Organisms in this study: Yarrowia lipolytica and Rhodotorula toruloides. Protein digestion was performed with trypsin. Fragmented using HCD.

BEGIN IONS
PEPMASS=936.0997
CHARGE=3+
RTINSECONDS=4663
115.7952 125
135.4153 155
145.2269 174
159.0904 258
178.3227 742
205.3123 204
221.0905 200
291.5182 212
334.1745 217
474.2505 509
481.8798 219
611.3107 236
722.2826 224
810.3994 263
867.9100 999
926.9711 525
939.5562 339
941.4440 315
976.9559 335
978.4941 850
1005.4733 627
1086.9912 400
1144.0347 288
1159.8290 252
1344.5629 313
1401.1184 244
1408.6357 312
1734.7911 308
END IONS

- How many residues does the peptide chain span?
  It contains 24 residues.

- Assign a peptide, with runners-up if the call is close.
    GYIWNYGAFPQTWEDPAAQHPETK (prob. 0.99)

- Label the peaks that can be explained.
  [(159.0904, "imm(W)"), (221.0905, "b_2"), (334.1745, "b_3"), (474.2505, "y_4"), (611.3107, "y_5"), (810.3994, "y_7"), (867.9100, "y_15(2+)"), (941.4440, "y_16(2+)"), (976.9559, "y_17(2+)"), (978.4941, "y_9"), (1005.4733, "y_18(2+)"), (1086.9912, "y_19(2+)"), (1144.0347, "y_20(2+)"), (1408.6357, "y_12"), (1734.7911, "y_15")]

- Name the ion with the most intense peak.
  That peak, m/z 867.9100, is y_15(2+): the last 15 residues (PQTWEDPAAQHPETK), charge 2+.

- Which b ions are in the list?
  b2 and b3.

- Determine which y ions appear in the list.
  y4, y5, y7, y9, y12, y15, y16, y17, y18, y19 and y20.

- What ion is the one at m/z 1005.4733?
  Ion y_18(2+) is the peak at m/z 1005.4733: the last 18 residues (GAFPQTWEDPAAQHPETK), charge 2+.